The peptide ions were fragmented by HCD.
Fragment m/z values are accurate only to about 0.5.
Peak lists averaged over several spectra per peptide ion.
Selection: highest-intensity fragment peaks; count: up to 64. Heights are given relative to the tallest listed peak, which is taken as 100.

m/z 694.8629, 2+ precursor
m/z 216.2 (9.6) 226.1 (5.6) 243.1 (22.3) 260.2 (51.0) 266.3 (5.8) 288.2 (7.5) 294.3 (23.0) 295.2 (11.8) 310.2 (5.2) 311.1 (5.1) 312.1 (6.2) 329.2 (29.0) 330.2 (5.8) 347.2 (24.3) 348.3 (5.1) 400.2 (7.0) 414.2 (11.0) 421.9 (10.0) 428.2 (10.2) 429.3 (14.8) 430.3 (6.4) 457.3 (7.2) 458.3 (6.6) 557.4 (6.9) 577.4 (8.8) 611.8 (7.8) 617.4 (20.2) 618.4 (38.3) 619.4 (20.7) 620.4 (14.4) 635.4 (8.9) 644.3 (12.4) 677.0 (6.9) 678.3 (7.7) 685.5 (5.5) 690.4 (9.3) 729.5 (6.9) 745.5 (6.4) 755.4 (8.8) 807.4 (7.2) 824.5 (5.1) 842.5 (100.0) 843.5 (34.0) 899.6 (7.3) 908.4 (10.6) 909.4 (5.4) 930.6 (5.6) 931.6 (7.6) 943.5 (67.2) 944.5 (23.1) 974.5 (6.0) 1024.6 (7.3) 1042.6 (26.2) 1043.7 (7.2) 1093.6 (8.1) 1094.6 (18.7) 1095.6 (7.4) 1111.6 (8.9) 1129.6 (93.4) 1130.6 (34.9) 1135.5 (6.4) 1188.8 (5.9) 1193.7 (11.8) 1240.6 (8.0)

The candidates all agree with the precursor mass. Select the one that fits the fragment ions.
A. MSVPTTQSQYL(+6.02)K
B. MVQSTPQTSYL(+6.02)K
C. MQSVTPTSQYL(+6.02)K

C, sequence MQSVTPTSQYL(+6.02)K.

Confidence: 0.99
Peak identities: b2-NH3 = 243.1; b2 = 260.2; y2 = 266.3; b3-H2O = 329.2; b3 = 347.2; y7(2+) = 421.9; b4-H2O = 428.2; y3 = 429.3; y4 = 557.4; b6 or y5 = 644.3; y7-H2O = 824.5; y7 = 842.5; y7 M+1 = 843.5; y8 = 943.5; y8 M+1 = 944.5; y9-H2O = 1024.6; y9 = 1042.6; y9 M+1 = 1043.7; y10-H2O = 1111.6; y10 = 1129.6; y10 M+1 = 1130.6; y11-NH3 = 1240.6